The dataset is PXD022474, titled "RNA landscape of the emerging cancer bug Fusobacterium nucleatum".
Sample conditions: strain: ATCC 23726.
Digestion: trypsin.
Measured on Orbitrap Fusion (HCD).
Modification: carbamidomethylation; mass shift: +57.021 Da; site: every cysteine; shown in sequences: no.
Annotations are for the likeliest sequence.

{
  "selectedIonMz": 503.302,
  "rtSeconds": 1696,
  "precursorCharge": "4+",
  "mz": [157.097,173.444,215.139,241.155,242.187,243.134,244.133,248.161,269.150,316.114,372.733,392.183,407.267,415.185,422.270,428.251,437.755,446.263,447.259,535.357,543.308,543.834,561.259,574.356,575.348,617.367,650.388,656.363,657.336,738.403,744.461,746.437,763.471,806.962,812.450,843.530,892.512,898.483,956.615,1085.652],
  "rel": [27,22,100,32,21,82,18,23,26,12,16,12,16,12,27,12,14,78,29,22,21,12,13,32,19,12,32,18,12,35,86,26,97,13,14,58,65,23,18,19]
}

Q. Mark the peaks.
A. 157.097 -> b2 | 242.187 -> a3 | 248.161 -> y2 | 316.114 -> int(GEE) | 372.733 -> y7^2 | 415.185 -> int(VGEE) | 422.270 -> y8^2 | 428.251 -> y4-18 | 446.263 -> y4 | 574.356 -> y5 | 744.461 -> y7 | 806.962 -> y15^2 | 812.450 -> b8 | 843.530 -> y8 | 956.615 -> y9 | 1085.652 -> y10

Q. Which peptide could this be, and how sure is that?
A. GVIKVGEEIEIVGIKPTTK
Confidence in the match: almost certain, 99%
Alternative assignments: none

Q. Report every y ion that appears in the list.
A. y2, y4, y5, y7, y8, y9, y10 and y15.

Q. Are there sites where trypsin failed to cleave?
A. 1 altogether: after K4.